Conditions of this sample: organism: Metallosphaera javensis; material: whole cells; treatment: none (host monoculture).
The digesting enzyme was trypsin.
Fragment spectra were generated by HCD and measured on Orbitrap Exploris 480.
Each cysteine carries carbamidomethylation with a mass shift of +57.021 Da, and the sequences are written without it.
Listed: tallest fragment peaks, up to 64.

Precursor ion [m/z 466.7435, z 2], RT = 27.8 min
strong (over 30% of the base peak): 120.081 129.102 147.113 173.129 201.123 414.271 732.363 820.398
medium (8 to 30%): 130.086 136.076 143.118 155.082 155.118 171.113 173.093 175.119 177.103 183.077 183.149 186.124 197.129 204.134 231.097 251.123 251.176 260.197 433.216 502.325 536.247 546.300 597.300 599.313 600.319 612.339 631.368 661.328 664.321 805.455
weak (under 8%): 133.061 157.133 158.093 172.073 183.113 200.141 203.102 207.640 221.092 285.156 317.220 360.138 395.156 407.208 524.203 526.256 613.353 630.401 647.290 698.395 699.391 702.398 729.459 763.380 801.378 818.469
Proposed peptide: SLADLSNGR
Confidence: 99%
Elemental formula: C37H65N13O15; Calculated mass: 931.4723 Da; Mass error: +0.1 ppm; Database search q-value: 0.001
Ion assignments: 158.093: y1-NH3, 173.129: a2, 175.119: y1, 183.113: b2-H2O, 201.123: b2, 433.216: y4, 546.300: y5, 661.328: y6, 732.363: y7
Another precursor seems to contribute: IGVQEMTR, 2+, precursor 467.24. Ions: 171.113: b2, 407.208: y3, 536.247: y4, 763.380: y6, 820.398: y7